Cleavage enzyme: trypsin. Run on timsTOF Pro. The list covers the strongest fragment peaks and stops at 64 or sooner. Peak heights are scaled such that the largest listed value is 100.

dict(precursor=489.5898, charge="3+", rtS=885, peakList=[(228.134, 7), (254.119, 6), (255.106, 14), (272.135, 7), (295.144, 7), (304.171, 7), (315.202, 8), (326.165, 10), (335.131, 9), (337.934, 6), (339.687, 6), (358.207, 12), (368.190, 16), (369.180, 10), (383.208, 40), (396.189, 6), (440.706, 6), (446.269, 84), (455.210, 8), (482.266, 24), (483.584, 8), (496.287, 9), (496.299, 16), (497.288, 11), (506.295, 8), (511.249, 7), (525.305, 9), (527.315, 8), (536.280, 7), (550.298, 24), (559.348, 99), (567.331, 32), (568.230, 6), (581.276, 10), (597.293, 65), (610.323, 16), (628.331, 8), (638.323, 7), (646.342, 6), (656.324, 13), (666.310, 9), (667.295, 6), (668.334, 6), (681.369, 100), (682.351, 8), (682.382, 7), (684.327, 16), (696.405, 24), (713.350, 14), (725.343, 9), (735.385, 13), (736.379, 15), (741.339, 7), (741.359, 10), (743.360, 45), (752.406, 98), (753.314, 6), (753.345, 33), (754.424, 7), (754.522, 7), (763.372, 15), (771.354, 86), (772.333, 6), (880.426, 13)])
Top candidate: DRPLDSSHIASIR
Chance of being right: 0.99
Also possible: none close
Modifications: none | Calculated monoisotopic mass: 1465.7637 Da | Measured neutral mass: 1465.748 Da | Stretches of unproven order: D1-R2, A10-R13
Labelled peaks:
mz,ion
446.269,y4
559.348,y5
696.405,y6
272.135,b2
369.180,b3
482.266,b4
597.293,b5
684.327,b6
771.354,b7
511.249,b9^2
358.207,y3-NH3
254.119,b2-H2O
255.106,b2-NH3
666.310,b6-H2O
667.295,b6-NH3
753.345,b7-H2O
581.276,b11-H2O^2
656.324,a6
743.360,a7
483.584,precursor-H2O^3
326.165,int(PLD)